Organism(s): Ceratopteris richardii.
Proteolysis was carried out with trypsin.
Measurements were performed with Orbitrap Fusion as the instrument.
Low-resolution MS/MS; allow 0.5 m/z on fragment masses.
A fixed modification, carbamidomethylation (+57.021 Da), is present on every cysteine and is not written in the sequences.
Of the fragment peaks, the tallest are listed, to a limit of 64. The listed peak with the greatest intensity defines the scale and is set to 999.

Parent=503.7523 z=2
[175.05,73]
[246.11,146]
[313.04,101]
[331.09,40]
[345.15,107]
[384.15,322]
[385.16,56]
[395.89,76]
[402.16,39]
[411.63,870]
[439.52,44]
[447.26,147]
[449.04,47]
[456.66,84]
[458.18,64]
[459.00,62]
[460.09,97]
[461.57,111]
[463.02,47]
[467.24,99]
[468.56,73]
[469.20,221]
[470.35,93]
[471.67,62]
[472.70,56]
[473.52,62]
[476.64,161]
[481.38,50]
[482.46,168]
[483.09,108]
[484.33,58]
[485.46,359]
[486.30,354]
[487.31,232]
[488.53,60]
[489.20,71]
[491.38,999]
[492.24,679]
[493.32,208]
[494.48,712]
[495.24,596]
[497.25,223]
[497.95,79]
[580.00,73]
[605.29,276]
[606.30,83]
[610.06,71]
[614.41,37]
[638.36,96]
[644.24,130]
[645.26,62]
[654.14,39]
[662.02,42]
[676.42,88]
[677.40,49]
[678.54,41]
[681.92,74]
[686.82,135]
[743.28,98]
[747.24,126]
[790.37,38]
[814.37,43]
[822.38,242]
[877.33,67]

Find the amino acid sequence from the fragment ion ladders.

The precursor ion (m/z 503.7523, charge 2+) has a neutral mass of 1005.490 Da.

Here is the y series, read from the C-terminus and starting from water plus a proton (19.018):
y1 175.05: +156.03 = R
y2 246.11: +71.06 = A
y3 345.15: +99.04 = V
y4 492.24: +147.09 = a mass that would fit F, or M(+15.99)
y5 605.29: +113.05 = L/I
y6 676.42: +71.13 = A
y7 790.37: +113.95 = N
y8 877.33: +86.96 = S
Subtracting the last y ion from MH+: 129.17 = E

For the b series, read from the N-terminus and start from a proton (1.007):
b? 331.09: +330.08 = residues not identified by this step
b? 402.16: +71.07 = A

So far the sequence reads ESNAL(147.09 Da)VAR, with masses in place of the unread parts. I and L are not distinguished.

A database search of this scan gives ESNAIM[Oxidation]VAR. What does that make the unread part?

M[Oxidation] accounts for the 147.09 gap (calc. 147.035).
The peptide's calculated mass is 1005.491 Da.

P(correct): 99%
Matched peaks: y1 (175.05), y2 (246.11), b3-H2O (313.04), b3 (331.09), y3 (345.15), b4-H2O (384.15), b4 (402.16), y4 (492.24), y4 isotope (493.32), p-H2O^2 (494.48), b5-H2O (497.25), y5 (605.29), y5 isotope (606.30), b6-H2O (644.24), y6 (676.42), y6 isotope (677.40), b7-H2O (743.28), y7 (790.37), b8-H2O (814.37), y8 (877.33)